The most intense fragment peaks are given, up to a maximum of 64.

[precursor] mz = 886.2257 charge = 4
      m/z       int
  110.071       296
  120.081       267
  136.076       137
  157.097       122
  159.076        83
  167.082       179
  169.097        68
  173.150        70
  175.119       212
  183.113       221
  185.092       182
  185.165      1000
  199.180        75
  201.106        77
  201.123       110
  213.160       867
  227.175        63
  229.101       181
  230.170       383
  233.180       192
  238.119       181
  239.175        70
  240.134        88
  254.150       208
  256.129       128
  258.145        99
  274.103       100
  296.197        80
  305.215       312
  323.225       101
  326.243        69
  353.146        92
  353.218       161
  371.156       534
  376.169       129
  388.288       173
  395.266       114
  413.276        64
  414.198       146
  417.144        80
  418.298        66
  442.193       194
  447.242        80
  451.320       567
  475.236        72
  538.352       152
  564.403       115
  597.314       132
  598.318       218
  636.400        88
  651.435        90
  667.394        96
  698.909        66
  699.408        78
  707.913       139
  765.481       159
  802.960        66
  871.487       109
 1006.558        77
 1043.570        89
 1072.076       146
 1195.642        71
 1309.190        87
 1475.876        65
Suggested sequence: VIISAPSADAPMFVMGVNHEK[+304.2071]YDNSLK[+304.2071]
Estimated confidence: 0.99
Modifications: a TMTpro tag on K21 and a TMTpro tag on K27; Elemental formula: C146[13C]14H255N35[15N]4O46S2; Error: +3.7 ppm; Matched intensity: 70%; Bonds covered: 14 of 26; Protein's organism: Homo sapiens; Measured neutral mass: 3540.874 Da
Peak identities: imm(H) (110.071), imm(F) (120.081), imm(Y) (136.076), internal GV (157.097), internal SA (159.076), internal PS-H2O (167.082), internal AP (169.097), internal IS-H2O (183.113), internal PS (185.092), a2 (185.165), internal II-CO (199.180), internal PM-CO (201.106), internal IS (201.123), b2 (213.160), internal II (227.175), internal PM (229.101), internal SAP-H2O (238.119), internal SAP (256.129), internal SAD (274.103), cleaved tag (305.215), b3 (326.243), internal PSAD (371.156), internal PMF (376.169), b4-H2O (395.266), b4 (413.276), internal PSADA (442.193), y1 (451.320), internal PMFV (475.236), y2 (564.403), y3 (651.435), internal HEK[+304.2071] (699.408), y4 (765.481), y8 2+ (802.960), y9 2+ (871.487), y12 2+ (1006.558), y6 (1043.570), y13 2+ (1072.076), y17 2+ (1309.190), y7 (1475.876)

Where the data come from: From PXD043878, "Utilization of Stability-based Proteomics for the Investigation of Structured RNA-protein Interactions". The specimen is from Homo sapiens. Proteolytic enzyme: trypsin. For these measurements the instrument was Orbitrap Exploris 480 and fragmentation was done by HCD.